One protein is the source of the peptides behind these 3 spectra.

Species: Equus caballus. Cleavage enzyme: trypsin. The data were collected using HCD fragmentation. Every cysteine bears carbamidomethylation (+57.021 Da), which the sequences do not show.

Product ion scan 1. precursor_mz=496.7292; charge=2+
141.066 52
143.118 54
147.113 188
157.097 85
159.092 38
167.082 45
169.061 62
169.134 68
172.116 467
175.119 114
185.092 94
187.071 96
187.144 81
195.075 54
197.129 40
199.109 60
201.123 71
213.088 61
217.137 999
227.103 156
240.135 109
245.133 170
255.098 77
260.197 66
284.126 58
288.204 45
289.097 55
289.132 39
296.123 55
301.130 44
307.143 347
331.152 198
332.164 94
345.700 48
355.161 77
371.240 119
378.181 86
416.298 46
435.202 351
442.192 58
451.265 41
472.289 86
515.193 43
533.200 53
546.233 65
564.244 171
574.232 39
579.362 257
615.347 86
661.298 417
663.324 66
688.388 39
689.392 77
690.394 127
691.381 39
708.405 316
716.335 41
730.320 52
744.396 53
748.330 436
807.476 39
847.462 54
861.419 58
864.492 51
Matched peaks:
* 147.11 = y1 +K
* 307.14 = y2 +C
* 378.18 = y3 +A
* 435.20 = y4 +G
* 564.24 = y5 +E
* 661.30 = y6 +P
* 331.15 = y6²⁺
* 748.33 = y7 +S
* 861.42 = y8 +L
* 245.13 = b2 +ML
* 332.16 = b3 +S
* 289.13 = y2-H2O
* 546.23 = y5-H2O
* 730.32 = y7-H2O
* 217.14 = a2
* 157.10 = internal SP-CO
* 167.08 = internal SP-H2O
* 169.06 = internal EG-H2O
* 185.09 = internal SP
* 187.07 = internal EG
* 199.11 = internal PE-CO
* 201.12 = internal LS
* 227.10 = internal PE
* 284.13 = internal PEG
* 289.10 = internal GAC
* 355.16 = internal PEGA
* 515.19 = internal PEGAC
Peptide call: MLSPEGACK
Estimated confidence: 99%

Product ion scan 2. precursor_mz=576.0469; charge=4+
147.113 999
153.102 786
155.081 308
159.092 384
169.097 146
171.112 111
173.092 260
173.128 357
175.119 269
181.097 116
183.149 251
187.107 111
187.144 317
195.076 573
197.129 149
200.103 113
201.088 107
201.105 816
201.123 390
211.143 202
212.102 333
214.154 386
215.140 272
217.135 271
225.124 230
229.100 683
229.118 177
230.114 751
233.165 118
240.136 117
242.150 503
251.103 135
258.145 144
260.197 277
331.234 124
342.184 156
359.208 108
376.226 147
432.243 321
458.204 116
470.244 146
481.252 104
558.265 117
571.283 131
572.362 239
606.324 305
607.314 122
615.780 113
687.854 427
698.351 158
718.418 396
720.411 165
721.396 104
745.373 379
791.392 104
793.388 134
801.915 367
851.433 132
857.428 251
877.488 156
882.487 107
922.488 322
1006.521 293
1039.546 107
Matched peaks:
* 147.11 = y1 +K
* 260.20 = y2 +L
* 331.23 = y3 +A
* 606.32 = y11²⁺
* 687.85 = y12²⁺ +Y
* 745.37 = y13²⁺ +D
* 801.92 = y14²⁺ +L
* 922.49 = y16²⁺ +LQ
* 230.11 = b2 +TQ
* 458.20 = b4 +PM
* 571.28 = b5 +L
* 857.43 = y15-NH3²⁺
* 212.10 = b2-H2O
* 342.18 = internal PML
* 470.24 = internal QPML
* 698.35 = internal PMLQLD
Peptide call: TQPMLQLDYTATDRHAQALK
Estimated confidence: 99%

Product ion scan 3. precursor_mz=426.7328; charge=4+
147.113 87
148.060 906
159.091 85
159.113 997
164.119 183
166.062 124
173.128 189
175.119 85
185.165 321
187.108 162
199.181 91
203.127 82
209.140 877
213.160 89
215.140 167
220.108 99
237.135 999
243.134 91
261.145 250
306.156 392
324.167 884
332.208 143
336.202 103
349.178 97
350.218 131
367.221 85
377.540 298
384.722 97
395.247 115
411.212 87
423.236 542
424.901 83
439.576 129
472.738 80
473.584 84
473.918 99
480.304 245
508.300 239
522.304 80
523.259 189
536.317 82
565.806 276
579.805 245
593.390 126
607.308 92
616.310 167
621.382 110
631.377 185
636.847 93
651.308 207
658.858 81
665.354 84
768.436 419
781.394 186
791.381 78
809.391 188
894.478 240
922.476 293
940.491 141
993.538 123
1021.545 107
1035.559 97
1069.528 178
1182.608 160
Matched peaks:
* 148.06 = y1 +E
* 261.15 = y2 +L
* 631.38 = y5 +RTL
* 768.44 = y6 +H
* 384.72 = y6²⁺
* 940.49 = y8 +GD
* 1069.53 = y9 +E
* 1182.61 = y10 +I
* 473.58 = y12³⁺ +HV
* 187.11 = b2 +VS
* 423.24 = b4 +VH
* 522.30 = b5 +V
* 243.13 = y2-H2O
* 922.48 = y8-H2O
* 159.11 = a2
* 306.16 = internal SVH-H2O
* 324.17 = internal SVH
* 336.20 = internal VHV
* 350.22 = internal HVI
* 508.30 = internal HRTL
* 473.92 = y12³⁺ M+1
Peptide call: VSVHVIEGDHRTLLE
Estimated confidence: 99%

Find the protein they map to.
Fatty acid synthase (FASN, F7DDN1).